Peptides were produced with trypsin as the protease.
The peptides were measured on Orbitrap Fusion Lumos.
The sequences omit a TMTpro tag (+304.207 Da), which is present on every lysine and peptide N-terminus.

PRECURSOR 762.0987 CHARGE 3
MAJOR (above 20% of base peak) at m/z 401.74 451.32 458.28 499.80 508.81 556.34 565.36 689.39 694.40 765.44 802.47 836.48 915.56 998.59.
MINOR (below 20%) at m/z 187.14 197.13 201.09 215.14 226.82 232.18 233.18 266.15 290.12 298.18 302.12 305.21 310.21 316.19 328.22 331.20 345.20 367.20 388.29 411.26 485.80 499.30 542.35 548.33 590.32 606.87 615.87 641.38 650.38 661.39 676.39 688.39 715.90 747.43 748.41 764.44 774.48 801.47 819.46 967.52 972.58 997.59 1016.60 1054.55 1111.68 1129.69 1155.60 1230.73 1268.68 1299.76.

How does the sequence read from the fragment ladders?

Given a precursor m/z of 762.0987 and a charge of 3+, the neutral mass equals 2283.274 Da.

The y ladder begins at 19.018 (water plus a proton) and is read from the C-terminus:
y1 451.32: +432.30 = K(+304.21)
y2 565.36: +114.04 = N
y3 694.40: +129.04 = E
y4 765.44: +71.04 = A
y5 836.48: +71.04 = A
y6 967.52: +131.04 = M
y7 1054.55: +87.03 = S
y8 1155.60: +101.05 = T
y9 1268.68: +113.08 = L/I
Subtract the last y ion from the whole peptide (MH+): 1015.60 = unidentified residues

Here is the b series, read from the N-terminus and starting from a proton (1.007):
b 590.32: +589.31 = unidentified residues
b 689.39: +99.07 = V
b 802.47: +113.08 = L/I
b 915.56: +113.09 = L/I
b 1016.60: +101.04 = T
b 1129.69: +113.09 = L/I
b 1230.73: +101.04 = T

That gives [589.31 Da]VLLTLTSMAAENK; these steps do not settle the rest. L = Leu or Ile.

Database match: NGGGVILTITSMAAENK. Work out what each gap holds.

Gap 589.31 -> (+304.21)-NGGG (589.314)
Whole peptide: calculated 2283.275 Da, measured 2283.274.

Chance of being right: 99%
What each peak is: internal-LT-CO = 187.14, internal-LT-H2O = 197.13, internal-AE = 201.09, internal-LT = 215.14, internal-SMA = 290.12, internal-TIT-H2O = 298.18, tag ion = 305.21, internal-ILT-H2O = 310.21, internal-TIT = 316.19, internal-ILT = 328.22, y1 = 451.32, y2-NH3 = 548.33, y2 = 565.36, b4 = 590.32, a5 = 661.39, y3-H2O = 676.39, b5 = 689.39, y3 = 694.40, y4-H2O = 747.43, y4-NH3 = 748.41, y4 = 765.44, a6 = 774.48, b6 = 802.47, y5-NH3 = 819.46, y5 = 836.48, b7 = 915.56, y6 = 967.52, b8-H2O = 998.59, b8 = 1016.60, y7 = 1054.55, b9-H2O = 1111.68, b9 = 1129.69, y8 = 1155.60, b10 = 1230.73, y9 = 1268.68, b11-H2O = 1299.76